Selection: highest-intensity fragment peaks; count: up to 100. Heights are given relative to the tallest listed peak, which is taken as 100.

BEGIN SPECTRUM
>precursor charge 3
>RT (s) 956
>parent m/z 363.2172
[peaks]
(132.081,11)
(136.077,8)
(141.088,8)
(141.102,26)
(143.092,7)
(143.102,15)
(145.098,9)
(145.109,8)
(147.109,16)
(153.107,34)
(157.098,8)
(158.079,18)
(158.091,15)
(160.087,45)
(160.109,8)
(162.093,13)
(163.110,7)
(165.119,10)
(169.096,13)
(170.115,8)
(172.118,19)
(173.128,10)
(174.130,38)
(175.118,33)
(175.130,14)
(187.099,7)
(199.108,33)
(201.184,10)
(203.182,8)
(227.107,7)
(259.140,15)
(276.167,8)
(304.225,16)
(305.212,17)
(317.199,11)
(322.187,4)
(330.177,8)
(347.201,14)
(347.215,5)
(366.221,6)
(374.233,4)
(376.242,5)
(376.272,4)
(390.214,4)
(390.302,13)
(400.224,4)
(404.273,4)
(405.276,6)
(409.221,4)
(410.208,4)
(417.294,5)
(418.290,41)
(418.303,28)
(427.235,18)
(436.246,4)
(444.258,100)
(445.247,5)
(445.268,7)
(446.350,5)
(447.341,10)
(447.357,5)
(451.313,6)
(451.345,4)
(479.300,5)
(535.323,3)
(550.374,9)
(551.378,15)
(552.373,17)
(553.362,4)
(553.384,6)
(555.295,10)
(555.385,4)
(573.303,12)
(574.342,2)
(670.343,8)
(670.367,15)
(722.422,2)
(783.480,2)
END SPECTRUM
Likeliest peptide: (+304.21)-LPEPATR
Probability: 99%
Modifications: an iTRAQ 8-plex tag on the N-terminus
Molecular formula: C41[13C]7H82N13[15N]O14
Monoisotopic mass: 1086.6340 Da
Share of listed intensity explained: 32%
Bonds covered: 6 of 6
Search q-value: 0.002
Species: Mus musculus
Peak assignments: [(158.091, "y1-NH3"), (175.118, "y1"), (259.140, "y2-NH3"), (276.167, "y2"), (305.212, "tag ion"), (330.177, "y3-NH3"), (347.201, "y3"), (390.302, "a1"), (418.290, "b1"), (427.235, "y4-NH3"), (444.258, "y4"), (555.295, "y5-H2O"), (573.303, "y5"), (670.343, "y6")]

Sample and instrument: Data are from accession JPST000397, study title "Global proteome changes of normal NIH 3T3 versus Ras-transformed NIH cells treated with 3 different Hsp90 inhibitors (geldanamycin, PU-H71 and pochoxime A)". organism=Mus musculus. Cell pellets after 24 h inhibitor or DMSO treatment; tryptic digestion, iTRAQ 8-plex labelling, peptide fractionation, LC-MS/MS on TripleTOF 5600, quantification with ProteinPilot. Sample details: material: cultured fibroblast cells; time: 24 h treatment; medium: DMEM with 10% fetal bovine serum; mixed in run: normal NIH-3T3 and Ras-transformed NIH-3T3 cells treated with vehicle (DMSO), geldanamycin, PU-H71 or pochoxime A. The peptides come from proteins digested with trypsin. The instrument used was TripleTOF 5600.